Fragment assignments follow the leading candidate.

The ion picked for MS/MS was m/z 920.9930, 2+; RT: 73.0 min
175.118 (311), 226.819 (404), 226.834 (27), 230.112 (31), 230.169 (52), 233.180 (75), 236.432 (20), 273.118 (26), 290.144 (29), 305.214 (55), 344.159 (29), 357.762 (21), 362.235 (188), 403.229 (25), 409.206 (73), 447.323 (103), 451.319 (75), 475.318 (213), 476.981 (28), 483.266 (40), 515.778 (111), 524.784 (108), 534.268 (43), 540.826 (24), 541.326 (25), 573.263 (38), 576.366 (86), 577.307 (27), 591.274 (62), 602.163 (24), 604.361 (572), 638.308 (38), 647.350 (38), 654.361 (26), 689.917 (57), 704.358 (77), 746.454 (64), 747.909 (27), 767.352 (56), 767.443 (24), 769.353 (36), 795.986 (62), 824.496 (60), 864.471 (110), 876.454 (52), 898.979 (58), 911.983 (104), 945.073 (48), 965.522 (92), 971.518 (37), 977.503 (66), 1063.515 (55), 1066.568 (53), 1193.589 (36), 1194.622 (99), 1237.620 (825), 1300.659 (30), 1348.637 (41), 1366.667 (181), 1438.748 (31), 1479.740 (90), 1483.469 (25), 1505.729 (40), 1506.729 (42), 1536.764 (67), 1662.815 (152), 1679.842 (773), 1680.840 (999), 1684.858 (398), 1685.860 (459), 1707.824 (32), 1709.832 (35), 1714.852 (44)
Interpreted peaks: 175.118 [y1+]; 290.144 [y2+]; 403.229 [y3+]; 534.268 [y4+]; 647.350 [y5+]; 876.454 [y7+]; 977.503 [y8+]; 1237.620 [y10+]; 1366.667 [y11+]; 1479.740 [y12+]; 362.235 [b1+]; 475.318 [b2+]; 604.361 [b3+]; 864.471 [b5+]; 965.522 [b6+]; 1066.568 [b7+]; 1194.622 [b8+]; 1438.748 [b10+]; 273.118 [y2-NH3+]; 1348.637 [y11-H2O+]; 447.323 [a2+]; 576.366 [a3+]; 911.983 [parent-H2O++]; 591.274 [int(PYTTQ)]; 704.358 [int(PYTTQI)]; 305.214 [intact tag]
First choice: [+304.2071]-GLEPYTTQIMIDR
Match probability: 0.99
Not ruled out: none found
PTMs: a TMTpro tag on the N-terminus | Chemical formula: C75[13C]7H134N18[15N]2O25S | Calculated monoisotopic mass: 1839.9725 Da | Share of listed intensity explained: 42% | Cleavages seen: 11 of 12 | From protein: Adventurous gliding motility protein U (agmU, Q6MMZ1) | Location: 772-784 | Order not fixed by the main ion series: P4-Y5

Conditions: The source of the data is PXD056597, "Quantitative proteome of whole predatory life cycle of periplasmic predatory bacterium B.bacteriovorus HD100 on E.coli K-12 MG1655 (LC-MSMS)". Organism: Bdellovibrio bacteriovorus HD100. The protease used was trypsin. MS used: Orbitrap Fusion Lumos.